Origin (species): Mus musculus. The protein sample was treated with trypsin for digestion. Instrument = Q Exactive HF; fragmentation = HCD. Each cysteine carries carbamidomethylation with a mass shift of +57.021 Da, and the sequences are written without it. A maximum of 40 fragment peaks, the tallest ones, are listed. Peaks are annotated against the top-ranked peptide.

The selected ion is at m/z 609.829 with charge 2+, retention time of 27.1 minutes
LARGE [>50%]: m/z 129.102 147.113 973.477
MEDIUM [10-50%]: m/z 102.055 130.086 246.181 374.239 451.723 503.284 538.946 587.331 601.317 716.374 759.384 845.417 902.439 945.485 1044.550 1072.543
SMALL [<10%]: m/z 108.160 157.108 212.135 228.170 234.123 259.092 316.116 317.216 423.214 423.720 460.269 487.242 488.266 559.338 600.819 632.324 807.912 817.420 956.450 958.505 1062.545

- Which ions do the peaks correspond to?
  y1: 147.113
y2: 246.181
y3: 317.216
y4: 374.239
y5: 503.284
y6: 632.324
y10: 1062.545
b4: 488.266
b5: 587.331
b6: 716.374
b7: 845.417
b7++: 423.214
b8: 902.439
b8++: 451.723
b9: 973.477
b9++: 487.242
b10: 1072.543
y1-H2O: 129.102
y1-NH3: 130.086
y2-H2O: 228.170
b9-NH3: 956.450
a4: 460.269
a5: 559.338
a7: 817.420
a9: 945.485
a10: 1044.550
precursor-H2O++: 600.819
precursor-NH3++: 601.317
internal-EE: 259.092
internal-EEG: 316.116
E immonium: 102.055

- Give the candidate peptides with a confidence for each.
  #1 RMSLVEEGAVK | confident, 99%

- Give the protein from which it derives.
  Glycogen phosphorylase, muscle form (Pygm, Q9WUB3), residues 428 to 438 (not unique: other genes encoding it, 1).

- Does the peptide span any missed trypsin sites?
  Yes, 1: after R1.

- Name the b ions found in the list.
  b4, b5, b6, b7, b8, b9 and b10.

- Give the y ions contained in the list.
  y1, y2, y3, y4, y5, y6 and y10.